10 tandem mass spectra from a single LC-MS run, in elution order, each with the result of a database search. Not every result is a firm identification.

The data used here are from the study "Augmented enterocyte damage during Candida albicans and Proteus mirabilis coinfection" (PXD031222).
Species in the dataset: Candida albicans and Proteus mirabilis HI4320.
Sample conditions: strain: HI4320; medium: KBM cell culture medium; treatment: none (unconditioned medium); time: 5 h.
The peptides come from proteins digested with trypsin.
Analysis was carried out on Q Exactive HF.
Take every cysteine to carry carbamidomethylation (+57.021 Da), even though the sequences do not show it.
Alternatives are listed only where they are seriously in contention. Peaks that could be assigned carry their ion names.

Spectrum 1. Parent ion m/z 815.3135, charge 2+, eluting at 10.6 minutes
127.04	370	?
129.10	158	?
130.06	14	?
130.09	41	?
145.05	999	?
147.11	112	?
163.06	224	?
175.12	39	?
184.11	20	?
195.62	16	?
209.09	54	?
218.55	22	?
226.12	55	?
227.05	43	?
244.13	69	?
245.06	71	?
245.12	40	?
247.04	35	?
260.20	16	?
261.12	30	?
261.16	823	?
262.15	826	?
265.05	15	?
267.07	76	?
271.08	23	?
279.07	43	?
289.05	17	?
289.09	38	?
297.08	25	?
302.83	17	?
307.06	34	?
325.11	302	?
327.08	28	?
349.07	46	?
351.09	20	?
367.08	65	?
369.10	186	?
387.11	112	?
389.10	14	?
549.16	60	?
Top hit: unidentified

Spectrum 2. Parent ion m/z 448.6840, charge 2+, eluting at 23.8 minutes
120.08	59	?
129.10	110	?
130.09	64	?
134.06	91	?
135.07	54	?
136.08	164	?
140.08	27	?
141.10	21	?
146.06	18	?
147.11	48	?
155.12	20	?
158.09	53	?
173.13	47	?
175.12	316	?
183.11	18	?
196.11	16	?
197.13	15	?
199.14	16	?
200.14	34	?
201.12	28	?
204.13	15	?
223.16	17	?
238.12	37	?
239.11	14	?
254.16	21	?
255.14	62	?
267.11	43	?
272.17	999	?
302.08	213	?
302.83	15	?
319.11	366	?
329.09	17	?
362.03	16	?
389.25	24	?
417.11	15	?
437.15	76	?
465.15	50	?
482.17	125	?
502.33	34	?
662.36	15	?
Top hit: none found

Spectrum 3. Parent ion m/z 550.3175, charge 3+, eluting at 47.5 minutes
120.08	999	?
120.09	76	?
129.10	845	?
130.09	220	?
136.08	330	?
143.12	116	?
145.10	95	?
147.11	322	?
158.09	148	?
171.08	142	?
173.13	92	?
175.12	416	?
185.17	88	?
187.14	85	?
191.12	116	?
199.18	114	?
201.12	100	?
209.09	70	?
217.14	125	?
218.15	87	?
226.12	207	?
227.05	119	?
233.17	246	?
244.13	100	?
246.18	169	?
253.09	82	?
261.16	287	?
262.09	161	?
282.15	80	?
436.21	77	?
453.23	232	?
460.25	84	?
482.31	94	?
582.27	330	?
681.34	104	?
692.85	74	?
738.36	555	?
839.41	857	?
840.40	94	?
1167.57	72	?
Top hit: no confident match

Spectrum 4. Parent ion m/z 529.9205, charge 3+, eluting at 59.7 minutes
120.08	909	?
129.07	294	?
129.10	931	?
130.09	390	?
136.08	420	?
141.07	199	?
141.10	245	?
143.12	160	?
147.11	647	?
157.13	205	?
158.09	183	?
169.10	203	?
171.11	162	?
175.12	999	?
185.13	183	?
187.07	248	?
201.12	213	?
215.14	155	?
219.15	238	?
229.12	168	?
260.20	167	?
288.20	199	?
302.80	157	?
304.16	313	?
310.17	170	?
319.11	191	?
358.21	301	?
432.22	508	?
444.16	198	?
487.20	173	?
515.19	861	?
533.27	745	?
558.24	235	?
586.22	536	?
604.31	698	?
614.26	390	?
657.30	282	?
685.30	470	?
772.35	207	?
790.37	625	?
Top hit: unidentified

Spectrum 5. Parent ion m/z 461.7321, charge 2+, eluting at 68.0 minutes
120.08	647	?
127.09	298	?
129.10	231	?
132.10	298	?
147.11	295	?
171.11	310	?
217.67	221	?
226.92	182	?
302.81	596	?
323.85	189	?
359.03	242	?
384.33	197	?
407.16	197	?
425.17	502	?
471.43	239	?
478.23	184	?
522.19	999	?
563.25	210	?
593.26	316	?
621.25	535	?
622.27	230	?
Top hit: unassigned

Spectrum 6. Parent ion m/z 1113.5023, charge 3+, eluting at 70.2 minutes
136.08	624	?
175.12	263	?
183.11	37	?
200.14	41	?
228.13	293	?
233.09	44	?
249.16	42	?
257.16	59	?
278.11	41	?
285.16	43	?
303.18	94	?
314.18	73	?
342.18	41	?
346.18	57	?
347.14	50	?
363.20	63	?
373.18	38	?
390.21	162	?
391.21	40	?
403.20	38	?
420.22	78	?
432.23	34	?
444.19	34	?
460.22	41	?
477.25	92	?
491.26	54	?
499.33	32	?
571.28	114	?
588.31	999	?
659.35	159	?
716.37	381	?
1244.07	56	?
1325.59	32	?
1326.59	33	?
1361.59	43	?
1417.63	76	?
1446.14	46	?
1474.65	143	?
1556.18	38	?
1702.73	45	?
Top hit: unassigned

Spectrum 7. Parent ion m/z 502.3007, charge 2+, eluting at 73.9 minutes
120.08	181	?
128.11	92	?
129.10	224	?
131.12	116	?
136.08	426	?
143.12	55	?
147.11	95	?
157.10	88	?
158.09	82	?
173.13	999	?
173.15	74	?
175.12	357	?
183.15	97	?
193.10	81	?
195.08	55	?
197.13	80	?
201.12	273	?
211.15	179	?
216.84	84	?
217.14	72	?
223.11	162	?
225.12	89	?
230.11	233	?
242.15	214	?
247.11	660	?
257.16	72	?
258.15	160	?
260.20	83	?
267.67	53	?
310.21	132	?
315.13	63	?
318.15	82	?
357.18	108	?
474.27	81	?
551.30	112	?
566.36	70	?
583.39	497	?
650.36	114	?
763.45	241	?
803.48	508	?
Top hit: none found

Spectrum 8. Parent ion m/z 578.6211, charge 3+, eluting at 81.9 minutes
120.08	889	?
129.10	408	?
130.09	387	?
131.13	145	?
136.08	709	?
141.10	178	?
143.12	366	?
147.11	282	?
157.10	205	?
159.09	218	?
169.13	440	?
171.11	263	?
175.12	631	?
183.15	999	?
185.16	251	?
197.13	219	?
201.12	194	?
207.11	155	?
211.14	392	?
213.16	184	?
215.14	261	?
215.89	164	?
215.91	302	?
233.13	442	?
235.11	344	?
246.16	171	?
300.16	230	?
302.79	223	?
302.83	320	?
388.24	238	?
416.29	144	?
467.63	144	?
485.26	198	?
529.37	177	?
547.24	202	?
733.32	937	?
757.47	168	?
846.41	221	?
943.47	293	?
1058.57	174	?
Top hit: no confident match

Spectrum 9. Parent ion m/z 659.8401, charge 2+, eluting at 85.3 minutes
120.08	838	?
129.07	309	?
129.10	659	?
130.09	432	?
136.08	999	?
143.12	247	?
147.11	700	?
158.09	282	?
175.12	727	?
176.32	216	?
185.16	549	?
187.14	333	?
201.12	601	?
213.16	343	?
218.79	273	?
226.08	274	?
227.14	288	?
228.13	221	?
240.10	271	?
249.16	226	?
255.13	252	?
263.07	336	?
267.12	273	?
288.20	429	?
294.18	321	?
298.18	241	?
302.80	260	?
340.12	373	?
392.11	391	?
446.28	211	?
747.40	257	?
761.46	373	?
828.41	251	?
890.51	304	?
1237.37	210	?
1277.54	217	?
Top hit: no peptide assigned

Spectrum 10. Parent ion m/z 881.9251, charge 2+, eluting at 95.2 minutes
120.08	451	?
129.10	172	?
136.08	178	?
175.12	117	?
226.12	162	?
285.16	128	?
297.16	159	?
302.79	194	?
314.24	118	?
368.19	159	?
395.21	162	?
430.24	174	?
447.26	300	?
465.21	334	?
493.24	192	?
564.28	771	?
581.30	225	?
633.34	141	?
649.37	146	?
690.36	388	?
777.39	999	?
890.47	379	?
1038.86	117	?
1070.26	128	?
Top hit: no reliable match